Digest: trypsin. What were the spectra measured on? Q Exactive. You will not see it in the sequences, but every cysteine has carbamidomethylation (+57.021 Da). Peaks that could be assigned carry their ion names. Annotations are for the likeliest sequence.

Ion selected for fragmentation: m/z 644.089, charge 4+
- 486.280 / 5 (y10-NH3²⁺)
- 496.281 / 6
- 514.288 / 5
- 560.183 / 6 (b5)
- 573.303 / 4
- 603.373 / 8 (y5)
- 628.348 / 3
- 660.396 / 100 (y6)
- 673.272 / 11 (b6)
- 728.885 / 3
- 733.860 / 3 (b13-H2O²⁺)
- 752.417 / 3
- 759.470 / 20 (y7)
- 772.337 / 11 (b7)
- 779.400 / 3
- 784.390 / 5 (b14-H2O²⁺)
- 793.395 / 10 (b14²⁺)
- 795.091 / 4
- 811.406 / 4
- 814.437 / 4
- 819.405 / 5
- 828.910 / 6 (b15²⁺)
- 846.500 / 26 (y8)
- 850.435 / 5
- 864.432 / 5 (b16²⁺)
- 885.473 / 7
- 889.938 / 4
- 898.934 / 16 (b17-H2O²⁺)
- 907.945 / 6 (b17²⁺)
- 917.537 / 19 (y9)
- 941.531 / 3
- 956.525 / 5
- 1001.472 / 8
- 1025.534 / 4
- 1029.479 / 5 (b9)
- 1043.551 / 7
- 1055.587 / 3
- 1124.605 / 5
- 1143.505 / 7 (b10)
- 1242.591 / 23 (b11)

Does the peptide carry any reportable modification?
No modifications to list.

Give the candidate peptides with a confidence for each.
1. GDEEELVKENVKNTAASVGEITLK 0.99

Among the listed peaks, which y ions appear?
y5, y6, y7, y8 and y9.